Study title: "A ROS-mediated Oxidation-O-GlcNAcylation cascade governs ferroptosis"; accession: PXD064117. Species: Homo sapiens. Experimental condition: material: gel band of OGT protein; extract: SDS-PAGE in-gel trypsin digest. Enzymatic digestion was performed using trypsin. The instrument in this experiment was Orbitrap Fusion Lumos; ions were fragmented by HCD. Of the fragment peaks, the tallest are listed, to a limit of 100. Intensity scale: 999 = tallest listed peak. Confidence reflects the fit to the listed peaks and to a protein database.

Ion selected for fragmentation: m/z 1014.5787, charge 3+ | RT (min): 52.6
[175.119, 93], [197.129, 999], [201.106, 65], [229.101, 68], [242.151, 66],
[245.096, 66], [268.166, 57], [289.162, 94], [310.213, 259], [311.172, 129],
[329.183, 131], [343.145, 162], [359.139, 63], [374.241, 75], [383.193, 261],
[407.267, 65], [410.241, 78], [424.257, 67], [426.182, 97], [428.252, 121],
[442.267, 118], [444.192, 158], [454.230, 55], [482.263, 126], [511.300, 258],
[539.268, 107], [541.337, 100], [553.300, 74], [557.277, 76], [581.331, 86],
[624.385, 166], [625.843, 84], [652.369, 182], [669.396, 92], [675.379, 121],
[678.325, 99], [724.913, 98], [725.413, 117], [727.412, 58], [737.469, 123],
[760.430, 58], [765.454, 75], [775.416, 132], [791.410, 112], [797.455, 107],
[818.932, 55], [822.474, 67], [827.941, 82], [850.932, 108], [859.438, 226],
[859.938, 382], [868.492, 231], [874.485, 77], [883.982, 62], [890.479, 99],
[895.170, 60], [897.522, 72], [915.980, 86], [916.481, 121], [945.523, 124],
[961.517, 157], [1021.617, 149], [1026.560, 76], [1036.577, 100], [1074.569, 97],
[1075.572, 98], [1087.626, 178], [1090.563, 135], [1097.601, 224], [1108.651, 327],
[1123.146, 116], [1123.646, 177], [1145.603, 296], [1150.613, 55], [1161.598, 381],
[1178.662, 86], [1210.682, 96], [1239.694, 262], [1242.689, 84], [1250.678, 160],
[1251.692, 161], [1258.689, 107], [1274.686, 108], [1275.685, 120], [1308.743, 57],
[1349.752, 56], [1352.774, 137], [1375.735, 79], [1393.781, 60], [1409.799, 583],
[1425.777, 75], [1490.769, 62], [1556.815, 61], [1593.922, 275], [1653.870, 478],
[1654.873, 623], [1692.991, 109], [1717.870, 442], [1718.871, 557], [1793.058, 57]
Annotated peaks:
y(3)	374.241
y(4)	511.300
y(5)	624.385
y(6)	737.469
y(9)	1021.617
y(10)	1108.651
y(11)	1239.694
y(12)	1352.774
y(13)	1409.799
y(15)	1593.922
y(16)	1692.991
y(21)^2+	1087.626
y(22)^2+	1123.146
y(27)^2+	1393.781
b(5)	428.252
b(6)	541.337
b(7)	669.396
b(8)	797.455
b(9)	868.492
b(11)	1036.577
b(13)	1250.678
b(14)	1349.752
y(23)-17^2+	1178.662
y(24)-17^2+	1242.689
b(5)-18	410.241
b(7)-17	652.369
internal-AIG	242.151
internal-PAV	268.166
internal-GVTA	329.183
internal-PAVD	383.193
internal-PAVDV	482.263
internal-PAVDVV	581.331
y(22)^2+ 13C	1123.646
b(13) 13C	1251.692
Shortlist:
#1 VGVTALQQAPAVDVVAIGLMSGQVIIHNIK (confidence 99%)
Mods: none
Calculated monoisotopic mass: 3040.7107 Da
Error: +1.2 ppm
Share of listed intensity explained: 35%
Bond coverage: 19 of 29
Protein match: WD repeat-containing protein 36 (WDR36, Q8NI36)
Protein's organism: Homo sapiens